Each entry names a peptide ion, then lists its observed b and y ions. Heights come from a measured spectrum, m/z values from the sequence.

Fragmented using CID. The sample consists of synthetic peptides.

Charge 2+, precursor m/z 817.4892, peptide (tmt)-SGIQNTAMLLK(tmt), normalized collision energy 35
317.202|22 "b1"
374.224|27 "b2"
376.276|100 "y1"
487.308|50 "b3"
489.360|65 "y2"
574.339|35 "y8++"
602.444|48 "y3"
615.366|48 "b4"
659.392|2 "y10++"
729.409|43 "b5"
733.484|48 "y4"
804.521|40 "y5"
830.457|25 "b6"
901.494|35 "b7"
905.569|38 "y6"
1019.612|45 "y7"
1032.535|58 "b8"
1145.619|60 "b9"
1147.671|60 "y8"
1258.703|70 "b10"
1260.755|20 "y9"
1317.776|20 "y10"

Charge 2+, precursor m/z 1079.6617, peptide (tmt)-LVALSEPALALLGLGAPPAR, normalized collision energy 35
343.209|14 "y3"
440.262|11 "y4"
442.323|17 "b2"
511.299|2 "y5"
513.360|36 "b3"
568.320|8 "y6"
626.444|37 "b4"
713.476|19 "b5"
723.427|1 "y15++"
738.426|13 "y8"
766.943|1 "y16++"
823.485|1 "y17++"
842.518|41 "b6"
851.510|12 "y9"
939.571|1 "b7"
964.594|8 "y10"
1010.608|12 "b8"
1035.631|17 "y11"
1123.692|1 "b9"
1148.715|7 "y12"
1194.729|12 "b10"
1219.752|5 "y13"
1307.814|10 "b11"
1316.805|100 "y14"
1420.898|7 "b12"
1445.848|16 "y15"
1477.919|2 "b13"
1532.880|29 "y16"
1591.003|2 "b14"
1645.964|5 "y17"
1648.025|4 "b15"
1717.001|24 "y18"
1719.062|7 "b16"
1816.069|13 "y19"

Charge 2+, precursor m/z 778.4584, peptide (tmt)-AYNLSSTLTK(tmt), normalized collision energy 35
301.207|22 "b1"
376.276|44 "y1"
464.271|23 "b2"
477.323|48 "y2"
578.314|64 "b3"
590.407|27 "y3"
691.398|85 "b4"
865.462|100 "b6"
966.509|22 "b7"
978.603|40 "y7"
1079.593|26 "b8"
1092.646|41 "y8"
1180.641|35 "b9"
1255.710|46 "y9"